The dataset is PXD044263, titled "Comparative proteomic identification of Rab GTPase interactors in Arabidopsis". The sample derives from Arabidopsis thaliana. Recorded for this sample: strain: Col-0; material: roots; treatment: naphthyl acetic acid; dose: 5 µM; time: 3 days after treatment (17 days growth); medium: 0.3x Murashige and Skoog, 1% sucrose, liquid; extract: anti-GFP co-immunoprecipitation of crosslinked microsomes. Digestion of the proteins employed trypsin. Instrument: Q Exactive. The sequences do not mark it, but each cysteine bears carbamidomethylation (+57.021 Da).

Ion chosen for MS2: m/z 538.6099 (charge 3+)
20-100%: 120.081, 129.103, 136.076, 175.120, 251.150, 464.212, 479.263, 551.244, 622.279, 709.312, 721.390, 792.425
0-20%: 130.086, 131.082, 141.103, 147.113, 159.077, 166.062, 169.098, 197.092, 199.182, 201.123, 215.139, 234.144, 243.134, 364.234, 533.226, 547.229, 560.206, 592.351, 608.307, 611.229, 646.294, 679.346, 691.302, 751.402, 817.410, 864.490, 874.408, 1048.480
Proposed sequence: IHLDLEAISASSSDR [0.99]
Modified residues: none | Cleavages seen: 11 of 14 | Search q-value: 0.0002 | Residues the ladder does not order: I1-H2, S12-D14
Peak identities: 175.120 y1 | 464.212 y4 | 551.244 y5 | 622.279 y6 | 709.312 y7 | 251.150 b2 | 364.234 b3 | 479.263 b4 | 592.351 b5 | 721.390 b6 | 792.425 b7 | 691.302 y7-H2O | 131.082 int. SA-CO | 159.077 int. SA | 201.123 int. IS | 215.139 int. LE-CO | 243.134 int. LE